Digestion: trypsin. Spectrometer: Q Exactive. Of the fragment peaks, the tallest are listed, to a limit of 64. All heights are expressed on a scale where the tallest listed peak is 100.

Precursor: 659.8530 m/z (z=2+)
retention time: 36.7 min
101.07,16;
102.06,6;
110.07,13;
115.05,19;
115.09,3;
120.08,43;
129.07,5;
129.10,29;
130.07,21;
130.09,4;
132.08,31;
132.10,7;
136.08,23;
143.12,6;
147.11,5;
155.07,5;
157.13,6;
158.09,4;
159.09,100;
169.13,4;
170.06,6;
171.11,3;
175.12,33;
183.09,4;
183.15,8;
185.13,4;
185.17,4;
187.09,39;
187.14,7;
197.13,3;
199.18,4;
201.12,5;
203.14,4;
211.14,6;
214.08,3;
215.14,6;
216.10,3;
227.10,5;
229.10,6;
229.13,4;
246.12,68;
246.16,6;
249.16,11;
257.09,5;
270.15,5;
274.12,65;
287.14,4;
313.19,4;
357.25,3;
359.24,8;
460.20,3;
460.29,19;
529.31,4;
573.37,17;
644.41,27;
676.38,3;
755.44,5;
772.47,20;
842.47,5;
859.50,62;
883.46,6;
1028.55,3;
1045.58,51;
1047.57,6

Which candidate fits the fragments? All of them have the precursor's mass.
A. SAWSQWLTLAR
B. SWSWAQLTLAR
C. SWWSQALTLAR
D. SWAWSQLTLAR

C fits best. For the b and y ions, the match counts are 5 for A, 8 for B, 11 for C and 7 for D.

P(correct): 99%
Fragment assignments:
mz,ion
175.12,y1
246.16,y2
359.24,y3
460.29,y4
573.37,y5
644.41,y6
772.47,y7
859.50,y8
1045.58,y9
274.12,b2
460.20,b3
158.09,y1-NH3
229.13,y2-NH3
755.44,y7-NH3
842.47,y8-NH3
1028.55,y9-NH3
246.12,a2
157.13,AL-CO internal
185.13,AL internal
187.14,LT-CO internal
197.13,LT-H2O internal
215.14,LT internal
216.10,SQ internal
287.14,SQA internal
313.19,QAL internal
101.07,imm(Q)
159.09,imm(W)